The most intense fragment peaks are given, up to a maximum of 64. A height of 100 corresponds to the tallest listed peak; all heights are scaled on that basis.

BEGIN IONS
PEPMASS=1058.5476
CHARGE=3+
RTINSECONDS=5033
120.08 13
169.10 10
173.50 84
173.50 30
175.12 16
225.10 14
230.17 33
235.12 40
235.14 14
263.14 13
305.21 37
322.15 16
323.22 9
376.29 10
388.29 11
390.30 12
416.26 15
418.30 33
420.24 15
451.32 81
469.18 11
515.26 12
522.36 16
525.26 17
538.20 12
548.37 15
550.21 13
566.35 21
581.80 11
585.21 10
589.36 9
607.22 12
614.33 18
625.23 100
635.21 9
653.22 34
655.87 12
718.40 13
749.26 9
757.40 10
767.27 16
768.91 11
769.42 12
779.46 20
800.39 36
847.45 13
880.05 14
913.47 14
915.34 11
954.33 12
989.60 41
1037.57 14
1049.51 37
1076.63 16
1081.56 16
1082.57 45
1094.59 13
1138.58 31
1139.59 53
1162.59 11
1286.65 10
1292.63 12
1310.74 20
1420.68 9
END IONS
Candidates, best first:
  (tmtpro)-IGNEESDLEEAC(cam)VLPHSPINVDK(tmtpro) (confidence 0.99)
Chemical formula: C124[13C]14H223N31[15N]4O47S
Monoisotopic mass: 3172.6207 Da
Explained intensity: 29%
Cleavages seen: 13 of 22
Stretches of unproven order: G2-N3, S6-D7, A11-L14, P15-H16, P18-I19, N20-V21
Annotation:
305.21 whole tag
322.15 internal-PHS
390.30 a1
418.30 b1
451.32 y1
566.35 y2
589.36 b3
655.87 y9 2+
718.40 b4
779.46 y4
847.45 b5
989.60 y6
1049.51 b7
1076.63 y7
1162.59 b8
1310.74 y9
1420.68 b10

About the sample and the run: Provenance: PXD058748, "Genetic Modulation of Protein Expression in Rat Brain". The sample was sourced from Rattus norvegicus. Sample details: material: whole brain. Protein digestion was performed with trypsin. Setup: Orbitrap Fusion, HCD.